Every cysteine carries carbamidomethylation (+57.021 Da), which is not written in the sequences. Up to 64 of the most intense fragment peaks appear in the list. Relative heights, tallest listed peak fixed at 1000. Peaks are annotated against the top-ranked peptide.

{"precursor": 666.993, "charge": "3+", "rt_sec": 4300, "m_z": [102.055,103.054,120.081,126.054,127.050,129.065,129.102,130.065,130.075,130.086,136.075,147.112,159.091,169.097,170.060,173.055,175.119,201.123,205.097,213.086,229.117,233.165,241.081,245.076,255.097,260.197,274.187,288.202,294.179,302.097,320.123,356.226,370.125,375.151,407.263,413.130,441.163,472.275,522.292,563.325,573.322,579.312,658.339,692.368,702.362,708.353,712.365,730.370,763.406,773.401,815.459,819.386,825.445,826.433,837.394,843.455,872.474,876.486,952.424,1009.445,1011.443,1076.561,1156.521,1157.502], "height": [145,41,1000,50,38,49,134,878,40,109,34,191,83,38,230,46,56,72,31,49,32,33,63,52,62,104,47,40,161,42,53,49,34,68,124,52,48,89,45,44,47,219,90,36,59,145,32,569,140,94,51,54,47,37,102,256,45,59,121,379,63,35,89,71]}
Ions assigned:
- y1 +K, 147.112
- y2 +F, 294.179
- y3 +L, 407.263
- y4 +D, 522.292
- y5 +G, 579.312
- y6 +E, 708.353
- y7 +E, 837.394
- y8 +D, 952.424
- y9 +G, 1009.445
- y10 +F, 1156.521
- b3 +KVQ, 356.226
- b7, 730.370
- b8 +I, 843.455
- y1-H2O, 129.102
- y1-NH3, 130.086
- y7-H2O, 819.386
- b7-H2O, 712.365
- b8-H2O, 825.445
- b8-NH3, 826.433
- a8, 815.459
- GD internal, 173.055
- DI-CO internal, 201.123
- FG internal, 205.097
- DI internal, 229.117
- DE internal, 245.076
- GDE internal, 302.097
- FGD internal, 320.123
- STAD internal, 375.151
- immonium E, 102.055
- immonium F, 120.081
Peptide candidates: {"KVQSTADIFGDEEGDLFK": "99%"}
Formula: C88H135N21O32; Monoisotopic mass: 1997.9582 Da; Backbone bonds with an ion: 12 of 17; Measured neutral mass: 1997.957 Da; Order not shown by the fragments: K1-Q3, S4-D7
Another precursor seems to contribute: QEEALAEFLQR (2+, m/z 667.34): y1 175.119, y4 563.325, y5 692.368, y6 763.406, y7 876.486

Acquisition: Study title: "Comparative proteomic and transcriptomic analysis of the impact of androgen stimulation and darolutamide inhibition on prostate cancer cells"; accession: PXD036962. The biological material was derived from Homo sapiens. Sample conditions: strain: VCaP; material: prostate cancer cell line. Proteins were subjected to digestion with trypsin. The spectra come from Q Exactive Plus, and fragmentation was by HCD.